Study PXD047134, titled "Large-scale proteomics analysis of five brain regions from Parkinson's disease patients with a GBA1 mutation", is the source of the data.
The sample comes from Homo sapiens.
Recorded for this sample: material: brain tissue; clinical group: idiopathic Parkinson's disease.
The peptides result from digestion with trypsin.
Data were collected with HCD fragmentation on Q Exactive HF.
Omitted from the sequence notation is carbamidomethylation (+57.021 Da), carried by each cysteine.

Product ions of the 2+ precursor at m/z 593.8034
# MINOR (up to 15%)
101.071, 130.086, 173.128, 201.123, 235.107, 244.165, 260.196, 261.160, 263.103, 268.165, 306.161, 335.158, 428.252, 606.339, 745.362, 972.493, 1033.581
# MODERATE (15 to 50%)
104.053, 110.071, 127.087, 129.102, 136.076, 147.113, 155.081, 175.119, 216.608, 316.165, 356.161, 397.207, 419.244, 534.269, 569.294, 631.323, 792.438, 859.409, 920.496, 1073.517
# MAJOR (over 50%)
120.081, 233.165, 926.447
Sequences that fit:
  LFDELTASYK (0.99)
Calculated monoisotopic mass: 1185.5918 Da; Mass error: +0.4 ppm; Share of listed intensity explained: 40%; Cleavages seen: 5 of 9; From protein: Serine/threonine-protein phosphatase 2A 56 kDa regulatory subunit beta isoform (PPP2R5B, Q15173); Order not fixed by the main ion series: D3-L5, T6-A7, S8-Y9
Fragment annotation:
F immonium	120.08
y1-H2O	129.10
y1-NH3	130.09
Y immonium	136.08
y1	147.11
a2	233.17
b2	261.16
y3	397.21
y5	569.29
y8	926.45
y9	1073.52
Further peaks fit a co-eluting peptide: GPLQSVQVFGR (2+), giving b2 155.08, y1 175.12, b3 268.17, y5 606.34, y7 792.44, y8 920.50, y9 1033.58